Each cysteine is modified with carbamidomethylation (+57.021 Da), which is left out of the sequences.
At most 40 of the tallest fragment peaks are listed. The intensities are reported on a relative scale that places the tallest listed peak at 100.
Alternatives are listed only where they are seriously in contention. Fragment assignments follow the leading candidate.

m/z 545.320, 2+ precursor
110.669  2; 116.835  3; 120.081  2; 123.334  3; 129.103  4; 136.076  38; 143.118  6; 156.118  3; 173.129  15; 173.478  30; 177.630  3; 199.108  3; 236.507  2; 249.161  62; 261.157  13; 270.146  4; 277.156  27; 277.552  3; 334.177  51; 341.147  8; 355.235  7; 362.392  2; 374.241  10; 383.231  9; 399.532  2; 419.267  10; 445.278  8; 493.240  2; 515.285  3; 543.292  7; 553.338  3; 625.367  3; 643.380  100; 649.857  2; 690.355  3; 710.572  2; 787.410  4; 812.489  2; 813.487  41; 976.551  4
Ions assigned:
261.157: y3
374.241: y4
445.278: y5
643.380: y7
813.487: y9
976.551: y10
277.156: b2
334.177: b3
129.103: y1-H2O
625.367: y7-H2O
249.161: a2
199.108: internal-PT
270.146: internal-PTA
383.231: internal-IPTA
136.076: imm(Y)
Call: LYGIPTAIGGK
Estimated probability: 99%
Elemental formula: C51H84N12O14
Bond coverage: 7 of 10
Taxon: Nitratidesulfovibrio vulgaris
Order not shown by the fragments: P5-T6, G9-K11

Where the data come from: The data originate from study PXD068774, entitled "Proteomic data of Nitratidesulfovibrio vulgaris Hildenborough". This one is from Nitratidesulfovibrio vulgaris str. Hildenborough. Sample details: strain: Hildenborough DSM 644; material: whole cell pellet; treatment: no sulfamethoxazole; dose: 0 µM; medium: hydrogen, acetate, sulfate; time: day 31, late stationary phase; extract: tryptic digest of crude extract. The digestion used trypsin. Mass spectrometer Orbitrap Fusion, fragmentation HCD.